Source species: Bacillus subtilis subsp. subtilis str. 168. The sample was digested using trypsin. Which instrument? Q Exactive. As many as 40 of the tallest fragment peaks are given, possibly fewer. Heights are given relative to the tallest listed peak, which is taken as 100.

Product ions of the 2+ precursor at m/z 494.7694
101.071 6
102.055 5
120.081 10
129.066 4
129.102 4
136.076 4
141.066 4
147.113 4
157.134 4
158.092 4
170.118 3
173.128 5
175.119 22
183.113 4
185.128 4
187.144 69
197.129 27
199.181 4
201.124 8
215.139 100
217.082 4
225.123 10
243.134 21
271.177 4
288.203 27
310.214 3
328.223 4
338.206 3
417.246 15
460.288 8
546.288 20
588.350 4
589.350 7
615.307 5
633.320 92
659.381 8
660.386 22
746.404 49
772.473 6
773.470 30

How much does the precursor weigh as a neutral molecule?
(m/z − 1.00728) × 2 = 987.524 Da.

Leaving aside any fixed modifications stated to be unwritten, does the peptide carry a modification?
No, nothing to report.

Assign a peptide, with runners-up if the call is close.
ELLSEELR
Chance of being right: 99%

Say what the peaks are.
y1 175.119 | y2 288.203 | y3 417.246 | y4 546.288 | y5 633.320 | y6 746.404 | b2 243.134 | y1-17 158.092 | y2-17 271.177 | y5-18 615.307 | b2-18 225.123 | b3-18 338.206 | a1 102.055 | a2 215.139 | a3 328.223 | LS-28 internal 173.128 | LS-18 internal 183.113 | LS internal 201.124 | SE internal 217.082

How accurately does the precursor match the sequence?
The theoretical value, m/z 494.7691, yields a relative error of +0.6 ppm.

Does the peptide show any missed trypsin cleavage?
No, none.

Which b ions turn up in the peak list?
b2.